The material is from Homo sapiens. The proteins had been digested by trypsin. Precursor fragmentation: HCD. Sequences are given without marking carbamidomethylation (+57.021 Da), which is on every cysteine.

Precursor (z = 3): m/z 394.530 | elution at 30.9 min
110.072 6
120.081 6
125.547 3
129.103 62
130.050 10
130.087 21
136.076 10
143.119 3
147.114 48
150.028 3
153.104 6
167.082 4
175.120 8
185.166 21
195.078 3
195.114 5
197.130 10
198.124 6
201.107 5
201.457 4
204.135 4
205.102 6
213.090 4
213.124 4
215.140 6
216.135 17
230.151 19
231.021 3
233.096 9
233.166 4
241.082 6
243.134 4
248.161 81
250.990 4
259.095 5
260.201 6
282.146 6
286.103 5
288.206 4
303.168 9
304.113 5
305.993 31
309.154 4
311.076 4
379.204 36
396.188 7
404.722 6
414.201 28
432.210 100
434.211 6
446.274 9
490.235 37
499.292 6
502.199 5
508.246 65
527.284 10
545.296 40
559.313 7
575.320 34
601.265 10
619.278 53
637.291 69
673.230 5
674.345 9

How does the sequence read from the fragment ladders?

Precursor: m/z 394.530; charge: 3+; neutral mass: 1180.568 Da.

y series, read from the C-terminus, starting from water plus a proton (19.018):
y1 147.114: +128.096 = K
y2 248.161: +101.047 = T
y3 379.204: +131.043 = M
y4 508.246: +129.042 = E
y5 637.291: +129.045 = E
Going from the last y ion to the whole peptide (MH+): 544.28 = a gap of unknown composition

With a proton (1.007) as the starting point, the b ladder from the N-terminus reads:
b2 216.135: +215.128 = maybe K + S; order not shown
b3 303.168: +87.033 = S
b4 432.210: +129.042 = E
b5 545.296: +113.086 = L/I
b6 674.345: +129.049 = E

From these steps alone: [215.128 Da]SELEEMTK. Each L may be isoleucine.

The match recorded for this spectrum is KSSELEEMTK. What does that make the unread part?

215.128: KS, 215.127 by calculation
Total: 1180.565 Da calculated, 1180.568 Da from the precursor.

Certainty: near certain, 99%
Interpreted peaks:
ion	m/z
b4	432.21
y2	248.16
y5	637.29
y4	508.25
y1-H2O	129.10
y5-H2O	619.28
y1	147.11
b5	545.30
y4-H2O	490.24
y3	379.20
b4-H2O	414.20
y1-NH3	130.09
y2-H2O	230.15
b2	216.14
b5-H2O	527.28
internal MT	233.10
b3	303.17
b6	674.35
b2-H2O	198.12
internal MT-CO	205.10
internal EE-H2O	241.08
internal EL-CO	215.14
internal EE	259.10
internal SSE	304.11
internal SSE-H2O	286.10
internal EL	243.13